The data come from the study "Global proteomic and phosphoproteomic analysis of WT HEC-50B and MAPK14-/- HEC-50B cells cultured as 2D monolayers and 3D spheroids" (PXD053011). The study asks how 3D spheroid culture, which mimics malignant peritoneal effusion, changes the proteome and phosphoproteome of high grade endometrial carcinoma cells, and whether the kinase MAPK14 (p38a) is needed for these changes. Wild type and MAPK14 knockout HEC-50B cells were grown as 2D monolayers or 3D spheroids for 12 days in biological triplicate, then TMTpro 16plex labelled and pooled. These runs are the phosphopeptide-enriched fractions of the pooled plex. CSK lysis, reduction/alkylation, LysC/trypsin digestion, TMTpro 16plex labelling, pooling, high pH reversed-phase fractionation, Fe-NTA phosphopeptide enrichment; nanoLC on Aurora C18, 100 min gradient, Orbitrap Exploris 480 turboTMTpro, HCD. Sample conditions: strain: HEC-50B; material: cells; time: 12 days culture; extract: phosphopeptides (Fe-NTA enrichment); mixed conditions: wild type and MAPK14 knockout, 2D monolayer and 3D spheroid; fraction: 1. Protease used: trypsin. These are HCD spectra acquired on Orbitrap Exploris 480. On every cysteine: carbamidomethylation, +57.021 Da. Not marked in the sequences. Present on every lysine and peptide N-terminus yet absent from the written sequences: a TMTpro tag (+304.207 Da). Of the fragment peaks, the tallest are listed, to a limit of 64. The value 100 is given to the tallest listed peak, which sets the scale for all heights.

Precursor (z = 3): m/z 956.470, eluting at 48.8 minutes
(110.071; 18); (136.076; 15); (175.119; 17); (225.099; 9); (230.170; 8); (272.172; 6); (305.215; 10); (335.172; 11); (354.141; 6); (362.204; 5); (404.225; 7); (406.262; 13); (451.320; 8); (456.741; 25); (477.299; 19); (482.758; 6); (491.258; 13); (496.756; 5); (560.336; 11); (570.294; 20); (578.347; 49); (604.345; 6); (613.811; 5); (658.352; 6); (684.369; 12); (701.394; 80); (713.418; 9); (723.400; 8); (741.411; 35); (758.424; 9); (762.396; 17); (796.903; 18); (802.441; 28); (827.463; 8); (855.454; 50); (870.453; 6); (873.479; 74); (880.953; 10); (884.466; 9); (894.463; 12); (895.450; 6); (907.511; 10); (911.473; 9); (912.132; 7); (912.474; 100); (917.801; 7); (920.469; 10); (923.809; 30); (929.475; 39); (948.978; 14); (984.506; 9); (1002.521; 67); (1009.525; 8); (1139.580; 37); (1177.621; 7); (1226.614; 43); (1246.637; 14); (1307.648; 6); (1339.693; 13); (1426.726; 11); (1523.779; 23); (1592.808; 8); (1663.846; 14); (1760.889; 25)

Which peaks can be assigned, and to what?
175.119 y1 | 404.225 y3 | 491.258 y4 | 604.345 y5 | 701.394 y6 | 802.441 y7 | 873.479 y8 | 1002.521 y9 | 1139.580 y10 | 570.294 y10++ | 1226.614 y11 | 613.811 y11++ | 1339.693 y12 | 1426.726 y13 | 1523.779 y14 | 762.396 y14++ | 406.262 b1 | 477.299 b2 | 578.347 b3 | 741.411 b4 | 855.454 b5 | 912.474 b6 | 1009.525 b7 | 1177.621 b9 | 684.369 y6-NH3 | 984.506 y9-H2O | 1592.808 y15-H3PO4 | 796.903 y15-H3PO4++ | 1663.846 y16-H3PO4 | 1760.889 y17-H3PO4 | 880.953 y17-H3PO4++ | 929.475 y18-H3PO4++ | 560.336 b3-H2O | 723.400 b4-H2O | 894.463 b6-H2O | 895.450 b6-NH3 | 1246.637 b10-H3PO4 | 948.978 b16-H3PO4++ | 713.418 a4 | 827.463 a5 | 923.809 prec-H3PO4+++ | 225.099 int. SH | 354.141 int. SHE | 110.071 immonium H | 136.076 immonium Y | 305.215 intact tag

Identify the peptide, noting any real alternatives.
TATYNGPPAS[+79.9663]PSLSHEATPLSQTR (firm, 99%)

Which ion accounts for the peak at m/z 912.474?
You are looking at b6 at m/z 912.474, which corresponds to the first 6 residues (TATYNG), charge 1+.